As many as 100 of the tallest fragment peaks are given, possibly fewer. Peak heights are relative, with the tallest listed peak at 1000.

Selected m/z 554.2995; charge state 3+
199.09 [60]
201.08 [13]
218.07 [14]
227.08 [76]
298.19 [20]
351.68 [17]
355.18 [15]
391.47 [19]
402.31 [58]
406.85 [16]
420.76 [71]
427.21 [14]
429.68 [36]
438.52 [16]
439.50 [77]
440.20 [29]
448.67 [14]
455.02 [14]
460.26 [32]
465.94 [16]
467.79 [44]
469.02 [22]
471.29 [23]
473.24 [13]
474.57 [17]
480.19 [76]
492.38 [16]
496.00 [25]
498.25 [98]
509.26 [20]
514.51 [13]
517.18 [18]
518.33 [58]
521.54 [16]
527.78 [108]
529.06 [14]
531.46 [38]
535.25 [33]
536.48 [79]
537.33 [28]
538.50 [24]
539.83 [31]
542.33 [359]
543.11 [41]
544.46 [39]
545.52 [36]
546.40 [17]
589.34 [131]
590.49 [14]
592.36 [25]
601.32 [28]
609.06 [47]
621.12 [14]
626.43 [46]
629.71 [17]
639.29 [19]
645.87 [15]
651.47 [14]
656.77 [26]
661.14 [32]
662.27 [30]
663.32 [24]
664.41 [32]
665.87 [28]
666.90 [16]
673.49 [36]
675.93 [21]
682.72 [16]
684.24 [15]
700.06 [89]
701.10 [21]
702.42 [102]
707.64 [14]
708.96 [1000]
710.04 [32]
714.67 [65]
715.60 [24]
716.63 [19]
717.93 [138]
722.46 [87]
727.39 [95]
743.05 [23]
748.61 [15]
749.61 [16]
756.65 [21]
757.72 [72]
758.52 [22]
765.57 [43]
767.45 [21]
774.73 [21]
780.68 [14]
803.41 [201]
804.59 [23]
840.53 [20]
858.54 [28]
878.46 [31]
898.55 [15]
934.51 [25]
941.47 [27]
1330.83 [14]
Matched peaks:
m/z 460.26: y4
m/z 589.34: y5 +E
m/z 702.42: y6 +L
m/z 803.41: y7 +T
m/z 402.31: y7(2+)
m/z 934.51: y8 +M
m/z 467.79: y8(2+)
m/z 518.33: y9(2+) +T
m/z 717.93: y13(2+)
m/z 227.08: b2 +II
m/z 498.25: b5 +AEA
m/z 626.43: b6 +Q
m/z 727.39: b7 +T
m/z 858.54: b8 +M
m/z 429.68: b8(2+)
m/z 601.32: b11(2+) +TLE
m/z 665.87: b12(2+) +E
m/z 722.46: b13(2+) +L
m/z 708.96: y13-H2O(2+)
m/z 941.47: b9-H2O
m/z 527.78: b10-H2O(2+)
m/z 656.77: b12-H2O(2+)
m/z 199.09: a2
m/z 590.49: y5 M+1
m/z 804.59: y7 M+1
Best hit: IIAEAQTMTLEELAK
Estimated confidence: very high
Alternatives: none in contention
PTMs: none
Formula: C72H125N17O25S
Calculated monoisotopic mass: 1659.8753 Da
Precursor error: +0.8 ppm
Matched intensity: 52%
Taxon: Butyrivibrio fibrisolvens
Order not shown by the fragments: A3-A5, A14-K15

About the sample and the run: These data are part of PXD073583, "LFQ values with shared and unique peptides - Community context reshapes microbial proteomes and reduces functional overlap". Sample conditions: medium: YCFA medium. Enzyme used for proteolysis: trypsin. Fragment ions were generated by CID. Fragment m/z values are accurate only to about 0.5.